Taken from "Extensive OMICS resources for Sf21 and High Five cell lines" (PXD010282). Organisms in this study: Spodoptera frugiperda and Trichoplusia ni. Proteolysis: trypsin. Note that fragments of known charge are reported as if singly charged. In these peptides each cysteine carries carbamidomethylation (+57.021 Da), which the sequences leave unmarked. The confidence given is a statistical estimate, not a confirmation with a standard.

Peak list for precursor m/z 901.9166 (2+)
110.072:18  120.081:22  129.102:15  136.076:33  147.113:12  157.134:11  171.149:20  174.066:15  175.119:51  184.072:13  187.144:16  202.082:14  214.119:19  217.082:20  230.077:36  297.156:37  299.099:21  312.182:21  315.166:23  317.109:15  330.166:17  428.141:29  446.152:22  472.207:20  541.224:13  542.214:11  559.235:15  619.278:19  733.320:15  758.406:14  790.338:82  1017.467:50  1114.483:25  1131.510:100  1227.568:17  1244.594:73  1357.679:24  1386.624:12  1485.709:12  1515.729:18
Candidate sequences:
1) NN[Deamidated]SELLNNLGNFCHR | 55%
2) N[Deamidated]NSELLNNLGNFCHR | 45%
The doubt is over which residue is modified.
Fragment annotation for the first candidate: 110.07 (imm(H)) | 120.08 (imm(F)) | 175.12 (y1) | 202.08 (a2) | 217.08 (int. SE) | 230.08 (b2) | 299.10 (b3-H2O) | 317.11 (b3) | 330.17 (int. SEL) | 428.14 (b4-H2O) | 446.15 (b4) | 472.21 (y3) | 541.22 (b5-H2O) | 542.21 (b5-NH3) | 559.24 (b5) | 619.28 (y4) | 733.32 (y5) | 790.34 (y6) | 1017.47 (y8) | 1114.48 (y9-NH3) | 1131.51 (y9) | 1227.57 (y10-NH3) | 1244.59 (y10) | 1357.68 (y11)